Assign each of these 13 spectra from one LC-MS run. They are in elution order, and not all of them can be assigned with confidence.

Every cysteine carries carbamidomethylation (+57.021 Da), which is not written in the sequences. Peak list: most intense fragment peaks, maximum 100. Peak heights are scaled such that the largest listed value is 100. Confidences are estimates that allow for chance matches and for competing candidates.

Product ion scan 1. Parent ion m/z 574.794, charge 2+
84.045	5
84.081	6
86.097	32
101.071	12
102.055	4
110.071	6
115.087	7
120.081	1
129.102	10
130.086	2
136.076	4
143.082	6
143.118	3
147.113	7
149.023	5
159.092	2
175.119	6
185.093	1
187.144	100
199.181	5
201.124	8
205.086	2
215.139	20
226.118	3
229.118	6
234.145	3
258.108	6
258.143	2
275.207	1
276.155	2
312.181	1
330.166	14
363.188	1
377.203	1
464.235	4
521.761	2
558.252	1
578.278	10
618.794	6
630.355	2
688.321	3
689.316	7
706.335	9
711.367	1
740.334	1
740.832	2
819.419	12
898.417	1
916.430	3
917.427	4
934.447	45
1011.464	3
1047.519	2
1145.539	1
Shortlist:
1. TLDLQNSTEK, 0.99
From protein: Huntingtin (HTT, P42858) | Location: 1253-1262 | Species: Homo sapiens | Neutral mass: 1147.573 Da
Fragment matches: 187.14 = a2+, 934.45 = y8+, 86.10 = Imm-L/I, 215.14 = b2+, 330.17 = b3+, 819.42 = y7+, 101.07 = Imm-Q, 578.28 = y5+, 129.10 = y1-H2O+, 706.34 = y6+, 201.12 = int. LD-CO, 147.11 = y1+, 689.32 = y6-NH3+, 229.12 = int. LD, 84.08 = Imm-K-NH3, 84.05 = Imm-E-H2O, 464.24 = y4+, 102.06 = Imm-E, 917.43 = y8-NH3+, 916.43 = y8-H2O+, 688.32 = y6-H2O+, 130.09 = y1-NH3+, 276.16 = y2+, 258.14 = y2-H2O+, 377.20 = y3+

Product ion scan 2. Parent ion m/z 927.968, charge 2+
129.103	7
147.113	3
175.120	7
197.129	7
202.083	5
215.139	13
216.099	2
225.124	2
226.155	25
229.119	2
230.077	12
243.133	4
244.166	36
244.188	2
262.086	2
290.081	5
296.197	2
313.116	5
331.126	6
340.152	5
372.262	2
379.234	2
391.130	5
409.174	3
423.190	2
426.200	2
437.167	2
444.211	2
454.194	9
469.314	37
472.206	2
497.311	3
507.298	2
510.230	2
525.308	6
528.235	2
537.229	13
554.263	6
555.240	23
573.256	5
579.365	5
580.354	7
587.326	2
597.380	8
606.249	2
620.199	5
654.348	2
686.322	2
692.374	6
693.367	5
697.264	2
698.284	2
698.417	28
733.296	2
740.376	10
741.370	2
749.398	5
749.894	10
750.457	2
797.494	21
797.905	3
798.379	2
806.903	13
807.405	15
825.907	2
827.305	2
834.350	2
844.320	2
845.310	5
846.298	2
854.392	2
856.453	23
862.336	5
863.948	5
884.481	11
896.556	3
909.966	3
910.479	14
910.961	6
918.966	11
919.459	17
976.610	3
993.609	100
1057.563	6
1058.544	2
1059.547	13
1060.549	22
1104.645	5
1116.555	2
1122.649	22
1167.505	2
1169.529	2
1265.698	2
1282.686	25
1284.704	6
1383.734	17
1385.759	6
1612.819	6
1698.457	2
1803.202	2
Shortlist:
1. ELN[Deamidated]NTCEPVVTQPKPK, 0.80
2. ELNN[Deamidated]TCEPVVTQPKPK, 0.20
The site of the modification is ambiguous.
From protein: Heat shock protein 105 kDa (HSPH1, Q92598) | Location: 791-806 | Species: Homo sapiens | Neutral mass: 1853.921 Da
Fragment matches for the first candidate: 993.61 = y9+, 469.31 = y4+, 244.17 = y2+, 698.42 = y6+, 226.16 = y2-H2O+, 1282.69 = y11+, 555.24 = b5-H2O+, 1122.65 = y10+, 797.49 = y7+, 1383.73 = y12+, 919.46 = parent-NH3++, 807.41 = y14++ iso1, 215.14 = a2+, 806.90 = y14++, 230.08 = int. N[Deamidated]N, 918.97 = parent-H2O++, 740.38 = y13-H2O++, 454.19 = b4-H2O+, 597.38 = y5+, 580.35 = y5-NH3+, 129.10 = y1-H2O+, 197.13 = int. PV, 525.31 = int. PVVTQ, 331.13 = int. N[Deamidated]NT, 692.37 = y12++, 1612.82 = y14+, 290.08 = int. CE, 1104.65 = y10-H2O+, 391.13 = int. TCE, 862.34 = b7+, 340.15 = b3-H2O+, 573.26 = b5+, 202.08 = int. N[Deamidated]N-CO, 749.40 = y13++, 313.12 = int. N[Deamidated]NT-H2O, 845.31 = b7-NH3+, 243.13 = b2+, 147.11 = y1+, 896.56 = y8+, 497.31 = y9++, 797.91 = y14-H2O++, 225.12 = b2-H2O+, 262.09 = int. TC, 798.38 = y14-NH3++, 372.26 = y3+, 733.30 = b6+, 296.20 = int. PVV, 216.10 = int. NT, 229.12 = int. LN[Deamidated], 472.21 = b4+, 444.21 = a4+, 844.32 = b7-H2O+

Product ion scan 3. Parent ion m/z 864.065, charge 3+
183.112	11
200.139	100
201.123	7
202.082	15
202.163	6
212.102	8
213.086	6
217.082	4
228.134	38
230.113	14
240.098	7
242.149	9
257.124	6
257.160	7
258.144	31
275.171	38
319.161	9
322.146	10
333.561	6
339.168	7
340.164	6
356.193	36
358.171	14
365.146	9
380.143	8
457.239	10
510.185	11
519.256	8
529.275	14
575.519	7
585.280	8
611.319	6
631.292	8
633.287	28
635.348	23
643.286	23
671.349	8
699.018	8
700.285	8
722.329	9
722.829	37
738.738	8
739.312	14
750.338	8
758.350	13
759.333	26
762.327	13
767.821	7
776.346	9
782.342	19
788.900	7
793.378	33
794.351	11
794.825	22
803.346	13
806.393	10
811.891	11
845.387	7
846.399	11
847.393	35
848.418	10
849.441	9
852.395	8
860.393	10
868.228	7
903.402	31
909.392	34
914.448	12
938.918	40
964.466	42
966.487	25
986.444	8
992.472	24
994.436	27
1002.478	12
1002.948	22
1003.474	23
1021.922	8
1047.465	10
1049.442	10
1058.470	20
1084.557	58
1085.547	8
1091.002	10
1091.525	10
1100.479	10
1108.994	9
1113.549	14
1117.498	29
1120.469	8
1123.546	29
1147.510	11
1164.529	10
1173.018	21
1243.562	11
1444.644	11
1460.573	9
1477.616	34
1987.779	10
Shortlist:
1. NLQTEQASLQSENTHFENEN[Deamidated]QK, 0.80
2. NLQTEQASLQSENTHFEN[Deamidated]ENQK, 0.10
The site of the modification is ambiguous.
From protein: Melanoma inhibitory activity protein 2 (MIA2, Q96PC5) | Location: 964-985 | Species: Homo sapiens | Neutral mass: 2589.173 Da
Fragment matches for the first candidate: 200.14 = a2+, 938.92 = y16++, 275.17 = y2+, 228.13 = b2+, 356.19 = b3+, 909.39 = y7+, 1477.62 = y12+, 903.40 = y15++, 258.14 = y2-NH3+, 633.29 = y5+, 994.44 = y17-NH3++, 794.83 = y13-NH3++, 1002.95 = y17++, 1173.02 = y20-H2O++, 1058.47 = y18-H2O++, 739.31 = y12++, 1113.55 = b10+, 803.35 = y13++, 762.33 = y6+, 1147.51 = y9+, 457.24 = b4+, 1460.57 = y12-NH3+, 1108.99 = y19-H2O++, 257.16 = y2-H2O+, 339.17 = b3-NH3+

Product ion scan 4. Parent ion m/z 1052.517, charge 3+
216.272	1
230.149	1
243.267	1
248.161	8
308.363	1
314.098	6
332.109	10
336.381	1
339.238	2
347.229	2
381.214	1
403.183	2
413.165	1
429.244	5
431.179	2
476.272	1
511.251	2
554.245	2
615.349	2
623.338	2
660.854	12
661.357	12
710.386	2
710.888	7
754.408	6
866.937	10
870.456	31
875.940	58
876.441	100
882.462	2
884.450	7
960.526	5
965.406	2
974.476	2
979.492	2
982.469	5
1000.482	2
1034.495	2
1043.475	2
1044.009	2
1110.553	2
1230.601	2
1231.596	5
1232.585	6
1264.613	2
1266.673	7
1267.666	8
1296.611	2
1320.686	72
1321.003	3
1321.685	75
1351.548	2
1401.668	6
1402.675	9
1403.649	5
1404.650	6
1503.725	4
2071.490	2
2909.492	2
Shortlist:
1. YAM[Oxidation]AYSKAAFERESDVPLKTEEFEVTK, 0.90
From protein: Myeloid-derived growth factor (MYDGF, Q969H8) | Location: 119-145 | Species: Homo sapiens | Neutral mass: 3154.529 Da
Fragment matches: 876.44 = y15++ iso1, 1321.69 = y11+ iso1, 1320.69 = y11+, 875.94 = y15++, 661.36 = y11++ iso1, 660.85 = y11++, 332.11 = int. ESD, 866.94 = y15-H2O++, 248.16 = y2+, 314.10 = int. ESD-H2O, 982.47 = y8+, 1110.55 = y9+, 347.23 = y3+, 339.24 = int. PLK, 431.18 = int. ESDV, 710.39 = y12++, 974.48 = y25+++, 623.34 = y5+, 230.15 = y2-H2O+, 476.27 = y4+

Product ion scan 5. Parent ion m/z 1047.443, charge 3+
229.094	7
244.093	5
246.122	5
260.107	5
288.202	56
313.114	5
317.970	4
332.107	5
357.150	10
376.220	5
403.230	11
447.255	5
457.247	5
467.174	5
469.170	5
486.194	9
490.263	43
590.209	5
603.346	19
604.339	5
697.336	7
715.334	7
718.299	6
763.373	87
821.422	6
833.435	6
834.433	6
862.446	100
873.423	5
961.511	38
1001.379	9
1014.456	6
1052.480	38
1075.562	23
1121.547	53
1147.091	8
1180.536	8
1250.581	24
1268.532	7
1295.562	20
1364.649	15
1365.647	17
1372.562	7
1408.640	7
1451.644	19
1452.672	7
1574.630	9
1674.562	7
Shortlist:
1. NNQETKPSDDENSDNSNECVVCLSDLR via the M+1 peak, 0.85
From protein: E3 ubiquitin-protein ligase MGRN1 (MGRN1, O60291) | Location: 260-286 | Species: Homo sapiens | Neutral mass: 3139.307 Da (M+1 peak)
Fragment matches: 862.45 = y7+, 763.37 = y6+, 288.20 = y2+, 1121.55 = y9+, 490.26 = y4+, 961.51 = y8+, 1250.58 = y10+, 603.35 = y5+, 1451.64 = y12+, 1365.65 = y11+ iso1, 1364.65 = y11+, 403.23 = y3+, 357.15 = b3+, 486.19 = b4+, 1574.63 = b14+, 1001.38 = b18-NH3++, 1372.56 = b12+, 697.34 = b6-H2O+, 229.09 = b2+, 715.33 = b6+, 1268.53 = y22-NH3++, 1014.46 = b9+, 244.09 = int. EN, 469.17 = b4-NH3+, 260.11 = int. CV

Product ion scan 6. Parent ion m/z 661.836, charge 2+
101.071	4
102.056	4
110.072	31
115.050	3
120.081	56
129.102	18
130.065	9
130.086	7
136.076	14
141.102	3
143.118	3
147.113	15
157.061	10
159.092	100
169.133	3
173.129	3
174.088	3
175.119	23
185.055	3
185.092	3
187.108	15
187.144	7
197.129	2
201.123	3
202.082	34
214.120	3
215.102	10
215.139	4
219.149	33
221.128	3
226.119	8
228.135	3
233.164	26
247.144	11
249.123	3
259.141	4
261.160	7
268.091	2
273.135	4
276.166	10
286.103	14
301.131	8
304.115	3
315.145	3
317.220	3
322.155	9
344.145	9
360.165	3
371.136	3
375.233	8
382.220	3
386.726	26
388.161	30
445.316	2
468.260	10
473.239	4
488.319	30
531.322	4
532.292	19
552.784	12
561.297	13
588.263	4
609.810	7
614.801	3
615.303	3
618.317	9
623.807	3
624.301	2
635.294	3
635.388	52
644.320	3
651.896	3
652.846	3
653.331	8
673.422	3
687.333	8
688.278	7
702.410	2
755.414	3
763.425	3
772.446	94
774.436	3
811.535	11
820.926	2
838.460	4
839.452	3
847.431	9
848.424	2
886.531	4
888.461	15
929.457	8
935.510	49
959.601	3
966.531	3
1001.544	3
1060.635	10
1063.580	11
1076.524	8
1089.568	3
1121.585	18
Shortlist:
1. SNWYHFLVTR, 0.99
From protein: Nuclear pore complex protein Nup85 (NUP85, Q9BW27) | Location: 302-311 | Species: Homo sapiens | Neutral mass: 1321.657 Da
Fragment matches: 159.09 = Imm-W, 772.45 = y6+, 120.08 = Imm-F, 635.39 = y5+, 935.51 = y7+, 202.08 = b2+, 110.07 = Imm-H, 388.16 = b3+, 488.32 = y4+, 386.73 = y6++, 233.16 = int. FL-CO, 175.12 = y1+, 1121.59 = y8+, 136.08 = Imm-Y, 561.30 = y8++, 552.78 = y8-NH3++, 276.17 = y2+, 468.26 = y7++, 618.32 = y9++, 301.13 = int. NW, 375.23 = y3+, 261.16 = int. FL, 609.81 = y9-NH3++, 688.28 = b5+, 259.14 = y2-NH3+, 273.14 = int. NW-CO, 371.14 = b3-NH3+, 173.13 = int. VT-CO, 755.41 = y6-NH3+, 185.06 = b2-NH3+, 201.12 = int. VT, 360.17 = a3+, 174.09 = a2+

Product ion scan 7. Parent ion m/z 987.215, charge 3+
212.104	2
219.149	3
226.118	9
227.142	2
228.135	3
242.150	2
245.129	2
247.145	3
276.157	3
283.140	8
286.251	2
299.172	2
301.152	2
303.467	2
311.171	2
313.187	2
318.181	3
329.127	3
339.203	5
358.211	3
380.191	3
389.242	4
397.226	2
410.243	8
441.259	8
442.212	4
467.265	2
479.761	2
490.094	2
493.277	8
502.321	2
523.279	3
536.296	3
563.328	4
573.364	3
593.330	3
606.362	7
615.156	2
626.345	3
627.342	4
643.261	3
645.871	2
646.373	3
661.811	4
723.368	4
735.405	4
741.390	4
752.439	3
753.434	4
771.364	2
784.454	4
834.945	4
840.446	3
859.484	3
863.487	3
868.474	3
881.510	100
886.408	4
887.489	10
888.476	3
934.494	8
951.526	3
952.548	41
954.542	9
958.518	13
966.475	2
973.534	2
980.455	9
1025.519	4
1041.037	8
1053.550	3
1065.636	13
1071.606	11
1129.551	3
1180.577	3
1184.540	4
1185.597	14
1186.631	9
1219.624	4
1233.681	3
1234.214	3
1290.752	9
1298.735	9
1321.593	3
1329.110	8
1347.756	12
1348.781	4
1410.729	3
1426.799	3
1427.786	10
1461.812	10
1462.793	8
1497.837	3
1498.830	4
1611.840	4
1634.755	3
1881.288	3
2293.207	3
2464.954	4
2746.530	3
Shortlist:
1. FVAKPCAIALNIQANGPQIAPPNAILEK via the M+1 peak, 0.90
From protein: Ceramide synthase 6 (CERS6, Q6ZMG9) | Location: 58-85 | Species: Homo sapiens | Neutral mass: 2958.623 Da (M+1 peak)
Fragment matches: 881.51 = y8+, 952.55 = y9+, 1065.64 = y10+, 958.52 = b9+, 1347.76 = y13+, 1071.61 = b10+, 887.49 = b8+, 1461.81 = y14+, 1290.75 = y12+, 1298.74 = b12+, 226.12 = int. PQ, 283.14 = int. GPQ, 410.24 = int. PQIA, 493.28 = int. PPNAI, 441.26 = y8++, 606.36 = int. PPNAIL, 339.20 = int. PQI, 442.21 = int. PCAI, 834.95 = b16++, 784.45 = y7+, 1498.83 = b14+ iso1, 1611.84 = b15+, 389.24 = y3+, 247.15 = b2+, 863.49 = y8-H2O+, 573.36 = y5+, 1426.80 = b13+, 593.33 = b11++, 318.18 = b3+, 329.13 = int. PCA, 219.15 = a2+, 646.37 = y12++ iso1, 228.14 = int. LN, 1497.84 = b14+, 276.16 = y2+, 380.19 = int. APPN, 536.30 = b10++, 859.48 = a8+, 479.76 = b9++, 242.15 = int. IQ, 502.32 = y4+, 645.87 = y12++, 212.10 = int. PN, 299.17 = int. ALN, 313.19 = int. IQA

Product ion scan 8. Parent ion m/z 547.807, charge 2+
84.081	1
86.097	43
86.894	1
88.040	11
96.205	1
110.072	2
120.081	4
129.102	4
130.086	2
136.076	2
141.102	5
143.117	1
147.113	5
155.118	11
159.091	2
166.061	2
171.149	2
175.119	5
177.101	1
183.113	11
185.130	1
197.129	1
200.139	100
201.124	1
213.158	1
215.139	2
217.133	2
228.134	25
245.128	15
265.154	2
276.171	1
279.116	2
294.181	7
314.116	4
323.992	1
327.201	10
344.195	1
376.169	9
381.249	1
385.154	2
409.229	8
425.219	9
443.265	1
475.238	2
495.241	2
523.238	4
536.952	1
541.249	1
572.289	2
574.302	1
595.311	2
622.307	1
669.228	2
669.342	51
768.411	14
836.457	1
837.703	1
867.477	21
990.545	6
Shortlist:
1. NIVVPFMFK, 0.99
From protein: Iron-sulfur clusters transporter ABCB7, mitochondrial (ABCB7, O75027) | Location: 154-162 | Species: Homo sapiens | Neutral mass: 1093.599 Da
Fragment matches: 200.14 = a2+, 669.34 = y5+, 86.10 = Imm-L/I, 228.13 = b2+, 867.48 = y7+, 245.13 = int. PF, 768.41 = y6+, 327.20 = b3+, 376.17 = int. PFM, 425.22 = y3+, 294.18 = y2+, 147.11 = y1+, 129.10 = y1-H2O+, 523.24 = int. PFMF, 120.08 = Imm-F, 572.29 = y4+, 130.09 = y1-NH3+, 475.24 = int. VPFM, 217.13 = int. PF-CO, 279.12 = int. FM, 276.17 = y2-H2O+, 213.16 = int. IV, 443.27 = int. VVPF, 344.20 = int. VPF, 84.08 = Imm-K-NH3, 197.13 = int. VP

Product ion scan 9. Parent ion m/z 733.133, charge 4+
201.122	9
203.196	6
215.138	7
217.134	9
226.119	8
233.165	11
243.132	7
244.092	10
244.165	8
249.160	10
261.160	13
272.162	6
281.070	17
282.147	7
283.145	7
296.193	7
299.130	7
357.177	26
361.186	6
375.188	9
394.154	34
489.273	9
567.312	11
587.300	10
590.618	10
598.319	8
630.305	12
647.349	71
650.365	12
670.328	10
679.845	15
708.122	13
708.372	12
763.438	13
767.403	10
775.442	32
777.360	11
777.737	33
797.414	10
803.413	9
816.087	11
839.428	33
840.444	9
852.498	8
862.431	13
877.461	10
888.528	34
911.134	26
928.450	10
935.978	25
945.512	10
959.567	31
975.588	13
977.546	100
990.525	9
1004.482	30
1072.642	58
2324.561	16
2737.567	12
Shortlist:
1. TPTIANPILHFSCMDASLAIKPVFER via the M+1 peak, 0.90
From protein: General transcription and DNA repair factor IIH helicase subunit XPD (ERCC2, P18074) | Location: 425-450 | Species: Homo sapiens | Neutral mass: 2928.503 Da (M+1 peak)
Fragment matches: 647.35 = y5+, 1072.64 = y9+, 888.53 = y7+, 839.43 = y22+++, 777.74 = y20+++, 775.44 = y6+, 959.57 = y8+, 1004.48 = y17++, 862.43 = y15++, 598.32 = b6+, 226.12 = y3++, 282.15 = b3-H2O+, 272.16 = a3+

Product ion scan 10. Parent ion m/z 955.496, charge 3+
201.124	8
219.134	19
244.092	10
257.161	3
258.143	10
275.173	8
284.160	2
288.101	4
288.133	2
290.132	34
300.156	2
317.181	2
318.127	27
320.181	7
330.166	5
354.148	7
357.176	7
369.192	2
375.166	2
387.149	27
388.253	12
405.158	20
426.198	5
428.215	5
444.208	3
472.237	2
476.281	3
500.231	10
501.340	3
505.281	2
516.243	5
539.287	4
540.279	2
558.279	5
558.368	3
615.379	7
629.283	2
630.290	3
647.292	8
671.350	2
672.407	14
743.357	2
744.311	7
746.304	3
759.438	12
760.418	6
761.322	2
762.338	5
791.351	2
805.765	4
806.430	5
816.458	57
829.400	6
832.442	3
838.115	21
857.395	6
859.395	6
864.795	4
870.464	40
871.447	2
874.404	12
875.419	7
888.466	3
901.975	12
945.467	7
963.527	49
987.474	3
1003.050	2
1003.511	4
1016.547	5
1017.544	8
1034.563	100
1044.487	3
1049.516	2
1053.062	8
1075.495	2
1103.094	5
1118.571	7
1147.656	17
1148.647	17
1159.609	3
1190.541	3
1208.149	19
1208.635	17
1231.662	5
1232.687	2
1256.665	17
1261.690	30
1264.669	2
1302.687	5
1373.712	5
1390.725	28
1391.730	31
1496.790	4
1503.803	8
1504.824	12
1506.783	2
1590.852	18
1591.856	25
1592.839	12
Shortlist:
1. [Carbamyl]-IVEGMKQKMWSIENIAFGSGGGLLQK, 0.75
2. IVEGMK[Carbamyl]QKMWSIENIAFGSGGGLLQK, 0.15
The site of the modification is ambiguous.
From protein: Nicotinamide phosphoribosyltransferase (NAMPT, P43490) | Location: 364-389 | Species: Homo sapiens | Neutral mass: 2863.466 Da
Fragment matches for the first candidate: 1034.56 = y11+, 816.46 = y9+, 963.53 = y10+, 1391.73 = y14+ iso1, 1261.69 = y13+, 1390.73 = y14+, 387.15 = int. MWS-H2O, 1591.86 = y16+ iso1, 405.16 = int. MWS, 1590.85 = y16+, 1147.66 = y12+, 672.41 = y7+, 759.44 = y8+, 388.25 = y3+, 258.14 = y2-NH3+, 275.17 = y2+, 1017.54 = y11-NH3+, 1503.80 = y15+, 615.38 = y6+, 357.18 = int. IEN, 945.47 = y18-H2O++, 1373.71 = y14-NH3+, 516.24 = int. WSIE, 428.22 = int. ENIA, 1016.55 = y11-H2O+, 330.17 = int. SIE, 1231.66 = y23-H2O++, 558.37 = y5+, 444.21 = int. SIEN, 501.34 = y4+, 257.16 = y2-H2O+

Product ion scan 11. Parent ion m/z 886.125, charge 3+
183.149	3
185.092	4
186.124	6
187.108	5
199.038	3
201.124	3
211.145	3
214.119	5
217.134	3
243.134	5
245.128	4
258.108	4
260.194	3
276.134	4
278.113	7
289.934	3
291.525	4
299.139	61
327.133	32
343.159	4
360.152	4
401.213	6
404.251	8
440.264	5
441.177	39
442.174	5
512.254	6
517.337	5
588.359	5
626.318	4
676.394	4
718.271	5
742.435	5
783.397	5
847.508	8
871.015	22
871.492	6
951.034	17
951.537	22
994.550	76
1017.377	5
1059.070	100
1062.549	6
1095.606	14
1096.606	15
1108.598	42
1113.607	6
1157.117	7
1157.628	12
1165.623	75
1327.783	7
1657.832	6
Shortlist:
1. YYNVESCGSLRPETIVLSALSGLK, 0.90
From protein: DNA-directed RNA polymerase II subunit RPB3 (POLR2C, P19387) | Location: 230-253 | Species: Homo sapiens | Neutral mass: 2655.353 Da
Fragment matches: 1059.07 = y20++, 994.55 = y19++, 1165.62 = y22++, 299.14 = a2+, 1108.60 = y21++, 441.18 = b3+, 327.13 = b2+, 871.02 = y17++, 951.54 = y18++ iso1, 951.03 = y18++, 1157.63 = y22-NH3++ iso1, 404.25 = y4+, 1327.78 = y13+, 1157.12 = y22-NH3++, 278.11 = int. YN, 186.12 = int. NV-CO, 517.34 = y5+, 214.12 = int. NV, 742.44 = y14++, 343.16 = int. NVE, 260.19 = y2+, 201.12 = int. SL

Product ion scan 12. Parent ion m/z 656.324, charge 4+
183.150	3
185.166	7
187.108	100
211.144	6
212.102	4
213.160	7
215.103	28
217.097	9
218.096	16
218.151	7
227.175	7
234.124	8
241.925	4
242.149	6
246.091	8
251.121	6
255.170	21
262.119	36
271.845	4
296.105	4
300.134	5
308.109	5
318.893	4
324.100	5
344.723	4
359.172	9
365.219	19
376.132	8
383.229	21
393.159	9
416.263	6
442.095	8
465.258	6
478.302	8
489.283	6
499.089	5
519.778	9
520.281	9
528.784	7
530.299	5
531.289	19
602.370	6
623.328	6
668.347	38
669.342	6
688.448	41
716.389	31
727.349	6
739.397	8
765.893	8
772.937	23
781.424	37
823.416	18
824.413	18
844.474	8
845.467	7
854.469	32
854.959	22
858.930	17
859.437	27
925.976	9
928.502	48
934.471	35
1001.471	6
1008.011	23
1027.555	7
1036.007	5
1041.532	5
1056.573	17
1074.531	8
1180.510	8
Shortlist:
1. DVFNMFCYLGPHLSHDPILFAK via the M+1 peak, 0.90
From protein: THO complex subunit 2 (THOC2, Q8NI27) | Location: 430-451 | Species: Homo sapiens | Neutral mass: 2621.267 Da (M+1 peak)
Fragment matches: 187.11 = a2+, 688.45 = y6+, 934.47 = y16++, 854.47 = y15++, 716.39 = y13++, 215.10 = b2+, 1008.01 = y17++, 772.94 = y14++, 365.22 = y3+, 393.16 = int. FNM, 925.98 = y16-NH3++, 478.30 = y4+, 1027.56 = y9+, 845.47 = y15-H2O++, 218.15 = y2+, 623.33 = y16+++, 344.72 = y6++

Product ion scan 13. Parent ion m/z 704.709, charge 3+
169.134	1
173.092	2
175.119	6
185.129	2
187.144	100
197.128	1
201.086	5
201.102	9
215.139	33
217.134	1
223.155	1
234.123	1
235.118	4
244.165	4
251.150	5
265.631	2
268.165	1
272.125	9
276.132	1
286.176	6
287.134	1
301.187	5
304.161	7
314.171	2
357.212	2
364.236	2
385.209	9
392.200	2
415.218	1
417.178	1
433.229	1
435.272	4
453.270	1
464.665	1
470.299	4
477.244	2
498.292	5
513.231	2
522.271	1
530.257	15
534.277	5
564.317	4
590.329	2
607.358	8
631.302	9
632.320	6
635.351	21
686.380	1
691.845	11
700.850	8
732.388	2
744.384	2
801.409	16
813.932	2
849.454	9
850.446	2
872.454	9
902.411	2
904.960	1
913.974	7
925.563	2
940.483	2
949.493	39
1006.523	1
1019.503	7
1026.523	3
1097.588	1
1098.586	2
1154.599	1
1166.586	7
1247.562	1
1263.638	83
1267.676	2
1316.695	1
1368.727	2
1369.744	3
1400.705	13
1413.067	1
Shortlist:
1. TLAEALLHPFFAGLTPEER, 0.99
From protein: Dual specificity protein kinase CLK3 (CLK3, P49761) | Location: 462-480 | Species: Homo sapiens | Neutral mass: 2111.105 Da
Fragment matches: 187.14 = a2+, 1263.64 = y11+, 949.49 = y17++, 215.14 = b2+, 801.41 = y7+, 530.26 = y4+, 1400.71 = y12+, 691.85 = y12-H2O++, 631.30 = y5+, 272.13 = int. AEA, 849.45 = y15++, 872.45 = y8+, 385.21 = int. LAEA, 700.85 = y12++, 1166.59 = y10+, 304.16 = y2+, 913.97 = y16++, 1019.50 = y9+, 632.32 = y11++, 175.12 = y1+, 286.18 = b3+, 201.09 = int. AE, 251.15 = int. LH, 235.12 = int. HP, 435.27 = int. ALLH, 1368.73 = b13+, 744.38 = y6+, 314.17 = int. LAE, 513.23 = y4-NH3+, 173.09 = int. AE-CO, 364.24 = int. LLH, 940.48 = y17-H2O++, 185.13 = int. LA, 392.20 = y7-H2O++, 813.93 = y14++, 265.63 = y4++, 223.16 = int. LH-CO, 904.96 = y16-H2O++, 197.13 = b2-H2O+, 276.13 = int. FAG, 415.22 = b4+, 287.13 = y2-NH3+, 268.17 = b3-H2O+

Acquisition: The sample was obtained from Homo sapiens. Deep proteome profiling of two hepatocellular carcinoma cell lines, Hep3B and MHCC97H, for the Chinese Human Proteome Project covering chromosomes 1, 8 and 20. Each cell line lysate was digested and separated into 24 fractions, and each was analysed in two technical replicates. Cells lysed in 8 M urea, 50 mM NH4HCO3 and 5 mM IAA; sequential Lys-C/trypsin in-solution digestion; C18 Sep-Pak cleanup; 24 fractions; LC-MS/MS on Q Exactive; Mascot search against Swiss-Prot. Experimental condition: run type: fraction series; strain: Hep3B; material: cells; health: hepatocellular carcinoma; method: Q Exactive, data-dependent LC-MS/MS; fraction: fraction 19. The fragments were produced by HCD.